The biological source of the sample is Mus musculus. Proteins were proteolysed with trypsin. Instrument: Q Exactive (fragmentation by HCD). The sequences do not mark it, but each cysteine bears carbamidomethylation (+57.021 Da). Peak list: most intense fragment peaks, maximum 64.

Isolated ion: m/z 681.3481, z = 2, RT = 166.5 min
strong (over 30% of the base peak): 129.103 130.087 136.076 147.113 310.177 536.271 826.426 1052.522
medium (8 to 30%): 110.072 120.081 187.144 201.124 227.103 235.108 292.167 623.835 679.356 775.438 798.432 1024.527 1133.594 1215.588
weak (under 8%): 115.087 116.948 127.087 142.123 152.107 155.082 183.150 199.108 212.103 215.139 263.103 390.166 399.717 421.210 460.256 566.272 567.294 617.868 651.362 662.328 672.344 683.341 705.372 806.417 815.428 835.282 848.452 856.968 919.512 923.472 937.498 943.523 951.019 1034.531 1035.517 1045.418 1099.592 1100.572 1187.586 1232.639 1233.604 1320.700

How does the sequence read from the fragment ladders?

The precursor at m/z 681.3481 with charge 2+ has a neutral mass of 1360.682 Da.

Take water plus a proton (19.018) as the start and read the y series from the C-terminus:
y1 147.113: +128.095 = K
y2 310.177: +163.064 = Y
y4 536.271: +226.094 = a gap that fits E + P (order open)
y5 683.341: +147.070 = F
y ion 1099.592: +416.251 = unidentified residues
Going from the last y ion to the whole peptide (MH+): 262.10 = a gap that fits D + F, or M + M (order open)

b series, N-terminal residue first, counted from a proton (1.007):
b2 263.103: +262.096 = a gap that fits D + F, or M + M (order open)
b4 566.272: +303.169 = a gap that fits F + R (order open)
b5 679.356: +113.084 = L/I
b6 826.426: +147.070 = F
b7 923.472: +97.046 = P
b8 1052.522: +129.050 = E
b9 1215.588: +163.066 = Y
Interval from the last b ion to the full peptide (MH+ less H2O): 128.09 = K

These steps get as far as <262.096><303.169>LFPEYK, leaving the gaps open. L is written for L/I.

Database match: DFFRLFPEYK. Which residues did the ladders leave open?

262.096 Da is DF, whose residues add up to 262.095.
303.169 Da is FR, whose residues add up to 303.170.
Total: 1360.682 Da calculated, 1360.682 Da from the precursor.

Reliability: 99%
Peak identities:
120.08 → F immonium
129.10 → y1-H2O+
130.09 → y1-NH3+
136.08 → Y immonium
147.11 → y1+
199.11 → int. PE-CO
227.10 → int. PE
235.11 → a2+
263.10 → b2+
292.17 → y2-H2O+
310.18 → y2+
390.17 → int. PEY
421.21 → y3-H2O+
536.27 → y4+
566.27 → b4+
623.84 → y9++
651.36 → a5+
662.33 → b5-NH3+
672.34 → precursor-H2O++
679.36 → b5+
683.34 → y5+
798.43 → a6+
826.43 → b6+
923.47 → b7+
1024.53 → a8+
1052.52 → b8+
1099.59 → y8+
1187.59 → a9+
1215.59 → b9+